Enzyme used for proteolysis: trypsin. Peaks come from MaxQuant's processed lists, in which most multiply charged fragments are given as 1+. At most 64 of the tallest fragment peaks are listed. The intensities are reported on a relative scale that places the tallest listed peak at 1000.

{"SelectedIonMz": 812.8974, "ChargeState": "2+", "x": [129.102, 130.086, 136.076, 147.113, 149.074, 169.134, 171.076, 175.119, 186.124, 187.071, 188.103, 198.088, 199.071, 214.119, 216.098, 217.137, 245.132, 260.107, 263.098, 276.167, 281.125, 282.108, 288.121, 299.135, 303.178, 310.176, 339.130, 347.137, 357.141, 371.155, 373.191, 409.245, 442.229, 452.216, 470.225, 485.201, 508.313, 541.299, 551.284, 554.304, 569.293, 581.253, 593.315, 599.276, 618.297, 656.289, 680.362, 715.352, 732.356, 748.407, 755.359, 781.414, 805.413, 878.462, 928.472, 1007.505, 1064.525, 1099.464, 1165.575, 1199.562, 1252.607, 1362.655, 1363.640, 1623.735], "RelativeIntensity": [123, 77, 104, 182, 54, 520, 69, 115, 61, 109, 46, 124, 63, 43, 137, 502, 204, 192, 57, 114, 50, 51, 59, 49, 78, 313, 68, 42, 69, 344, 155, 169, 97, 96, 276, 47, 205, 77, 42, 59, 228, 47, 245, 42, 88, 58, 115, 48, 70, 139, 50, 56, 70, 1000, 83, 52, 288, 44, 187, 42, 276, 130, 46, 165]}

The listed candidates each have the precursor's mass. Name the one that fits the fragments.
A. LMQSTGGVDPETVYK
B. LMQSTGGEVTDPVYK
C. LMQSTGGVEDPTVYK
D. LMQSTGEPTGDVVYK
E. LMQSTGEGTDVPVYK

LMQSTGEPTGDVVYK, option D.

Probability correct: 99%
Ion assignments: y(1)-H2O+ (129.102); y(1)-NH3+ (130.086); imm Y (136.076); y(1)+ (147.113); int GE (187.071); int QS-CO (188.103); int QS-H2O (198.088); int QS (216.098); a(2)+ (217.137); b(2)+ (245.132); int MQ (260.107); int TGE (288.121); y(2)+ (310.176); int MQS (347.137); int PTGD (371.155); b(3)+ (373.191); y(3)+ (409.245); int PTGDV (470.225); y(4)+ (508.313); int PTGDVV (569.293); b(6)+ (618.297); y(6)+ (680.362); y(7)+ (781.414); y(8)+ (878.462); y(9)+ (1007.505); y(10)+ (1064.525); b(11)-H2O+ (1099.464); y(11)+ (1165.575); y(12)+ (1252.607); y(13)-H2O+ (1362.655); y(13)-NH3+ (1363.640)